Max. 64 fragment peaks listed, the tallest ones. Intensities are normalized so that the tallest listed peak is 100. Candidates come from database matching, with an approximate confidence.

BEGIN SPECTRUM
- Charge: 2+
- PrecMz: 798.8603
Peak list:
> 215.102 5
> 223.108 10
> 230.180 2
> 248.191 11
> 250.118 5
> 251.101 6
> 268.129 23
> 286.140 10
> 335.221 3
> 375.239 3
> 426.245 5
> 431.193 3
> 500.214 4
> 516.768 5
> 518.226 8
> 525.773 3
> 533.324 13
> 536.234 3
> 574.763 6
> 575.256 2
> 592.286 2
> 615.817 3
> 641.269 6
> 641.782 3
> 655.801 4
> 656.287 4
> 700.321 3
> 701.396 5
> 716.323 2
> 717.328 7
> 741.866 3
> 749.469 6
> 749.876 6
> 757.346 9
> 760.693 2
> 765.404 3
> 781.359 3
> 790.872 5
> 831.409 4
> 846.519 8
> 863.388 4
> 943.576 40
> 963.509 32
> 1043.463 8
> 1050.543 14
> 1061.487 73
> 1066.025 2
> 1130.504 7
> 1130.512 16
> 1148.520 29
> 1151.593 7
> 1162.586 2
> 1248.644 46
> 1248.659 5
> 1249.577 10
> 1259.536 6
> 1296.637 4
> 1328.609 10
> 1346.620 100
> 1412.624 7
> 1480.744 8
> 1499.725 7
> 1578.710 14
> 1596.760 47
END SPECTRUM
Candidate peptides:
1. YSPTSPTYS(+79.97)PTSPK(+4.03)	near certain
Elemental formula: C68H98[2H]4N15O27P; Theoretical neutral mass: 1595.7058 Da; Precursor error: +0.1 ppm; Bond coverage: 10 of 13; Protein match: DNA-directed RNA polymerase II subunit RPB1 (POLR2A, P24928); Protein's organism: Homo sapiens; Observed mass: 1595.706 Da; Residues the ladder does not order: P6-T7, P10-T11, P13-K14
Fragment assignments:
1346.620	y12
1061.487	y9
1248.644	y12-H3PO4
963.509	y9-H3PO4
1148.520	y10
268.129	internal-SPT-H2O
1050.543	y10-H3PO4
533.324	y5
248.191	y2
286.140	internal-SPT
1328.609	y12-H2O
223.108	a2
1249.577	y11
1043.463	y9-H2O
518.226	b5-H2O
717.328	y13++
1130.504	y10-H2O
1151.593	y11-H3PO4
574.763	y10++
749.876	prec-H3PO4++
251.101	b2
863.388	y7
525.773	y10-H3PO4++
700.321	y6
431.193	b4-H2O
765.404	y7-H3PO4
335.221	y3
536.234	b5
716.323	b7-H2O
230.180	y2-H2O

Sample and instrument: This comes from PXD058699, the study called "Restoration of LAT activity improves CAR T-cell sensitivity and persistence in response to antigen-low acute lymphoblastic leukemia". The sample was sourced from Homo sapiens. Enzyme used for proteolysis: trypsin. Instrument | Q Exactive HF-X. Where isotope peaks gave a fragment's charge, it was converted to its singly charged m/z.